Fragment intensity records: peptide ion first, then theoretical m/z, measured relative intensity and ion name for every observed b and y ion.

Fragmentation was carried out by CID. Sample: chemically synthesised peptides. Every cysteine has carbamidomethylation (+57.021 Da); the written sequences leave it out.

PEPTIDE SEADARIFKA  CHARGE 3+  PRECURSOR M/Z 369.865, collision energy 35
217.082 170 b2
218.150 20 y2
288.119 10 b3
353.224 350 y6++
403.146 90 b4
410.737 50 y7++
446.256 999 y8++
510.777 50 y9++

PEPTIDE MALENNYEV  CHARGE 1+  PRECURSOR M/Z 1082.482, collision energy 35
410.192 15 y3
445.212 75 b4
524.235 30 y4
559.254 149 b5
638.278 194 y5
673.297 283 b6
767.321 134 y6
836.361 999 b7
880.405 343 y7
951.442 45 y8
965.403 969 b8

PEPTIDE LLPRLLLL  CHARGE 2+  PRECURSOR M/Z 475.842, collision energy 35
227.175 320 b2
245.186 140 y2
353.752 20 b6++
362.758 559 y6++
410.294 250 b7++
419.300 20 y7++
593.413 40 b5
706.497 250 b6
724.508 999 y6
819.581 140 b7

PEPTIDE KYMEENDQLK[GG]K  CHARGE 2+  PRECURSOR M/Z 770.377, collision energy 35
292.166 60 b2
373.214 10 y5++
389.251 360 y2
423.206 80 b3
502.335 170 y3
552.249 120 b4
559.278 40 y8++
576.255 20 b9++
624.798 110 y9++
630.393 559 y4
681.291 150 b5
697.324 370 b10++
706.330 999 y10++
745.420 230 y5
795.334 50 b6
859.463 410 y6
910.361 799 b7
988.506 420 y7
1038.420 150 b8
1117.548 390 y8
1151.504 370 b9
1248.589 450 y9
1393.642 230 b10
1411.652 330 y10

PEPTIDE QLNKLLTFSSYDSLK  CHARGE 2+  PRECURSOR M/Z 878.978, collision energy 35
347.229 200 y3
484.288 67 b4
580.795 333 y10++
625.319 133 y5
701.385 133 y12++
710.456 133 b6
712.351 133 y6
749.383 200 b13++
758.406 200 y13++
799.383 466 y7
805.925 200 b14++
811.504 133 b7
814.948 400 y14++
946.452 599 y8
958.572 200 b8
1045.604 67 b9
1047.499 999 y9
1160.583 932 y10
1273.667 533 y11
1401.762 133 y12
1410.726 200 b12
1515.805 133 y13

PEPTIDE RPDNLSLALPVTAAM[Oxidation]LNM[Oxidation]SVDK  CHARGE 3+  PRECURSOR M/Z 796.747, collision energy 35
262.140 130 y2
298.661 40 b5++
361.208 60 y3
369.188 30 b3
398.719 30 b7++
411.705 20 y7++
434.238 150 b8++
448.240 320 y4
485.223 70 y8++
490.780 260 b9++
520.741 50 y9++
539.306 150 b10++
556.260 80 y10++
588.840 100 b11++
595.276 170 y5
596.315 100 b5
606.784 120 y11++
639.364 220 b12++
656.318 30 y12++
674.883 150 b13++
683.347 100 b6
704.844 999 y13++
709.319 649 y6
710.401 559 b14++
761.386 280 y14++
783.919 220 b15++
822.403 330 y7
840.461 500 b16++
853.447 40 y16++
867.468 360 b8
896.963 40 y17++
897.483 190 b17++
953.505 60 y18++
969.438 390 y8
971.000 529 b18++
980.552 969 b9
1010.526 50 y19++
1014.516 270 b19++
1040.475 569 y9
1064.050 969 b20++
1068.040 70 y20++
1077.605 40 b10
1111.512 210 y10
1116.566 20 y21++
1121.564 460 b21++
1176.674 110 b11
1212.560 200 y11
1277.721 50 b12
1311.628 30 y12
1348.758 70 b13
1408.681 240 y13
1419.795 30 b14
1521.765 10 y14

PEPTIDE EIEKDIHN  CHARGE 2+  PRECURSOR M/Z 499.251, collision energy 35
243.134 108 b2
270.120 138 y2
364.695 31 b6++
372.177 31 b3
378.188 108 y6++
383.204 999 y3
433.224 907 b7++
434.730 92 y7++
500.271 61 b4
615.298 661 b5
626.326 154 y5
728.383 108 b6
755.368 353 y6
865.441 77 b7

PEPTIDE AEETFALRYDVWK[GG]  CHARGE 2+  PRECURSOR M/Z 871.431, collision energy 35
261.156 200 y1
330.130 20 b3
431.177 30 b4
447.235 619 y2
459.738 10 b8++
546.303 160 y3
547.293 30 y7++
578.246 20 b5
648.317 20 b11++
649.283 50 b6
656.346 20 y9++
661.330 60 y4
706.870 70 y10++
741.357 20 b12++
762.367 70 b7
771.391 110 y11++
824.394 140 y5
835.912 50 y12++
918.468 230 b8
980.495 190 y6
1081.531 110 b9
1093.579 180 y7
1164.616 140 y8
1196.558 350 b10
1295.627 999 b11
1311.684 60 y9
1412.732 20 y10
1481.706 599 b12

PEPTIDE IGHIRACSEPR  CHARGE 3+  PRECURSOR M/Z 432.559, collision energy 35
175.119 33 y1
272.172 566 y2
308.172 200 b3
401.214 33 y3
404.716 100 b7++
421.256 266 b4
438.211 100 y7++
488.246 67 y4
494.753 866 y8++
512.753 500 b9++
563.283 433 y9++
591.793 999 y10++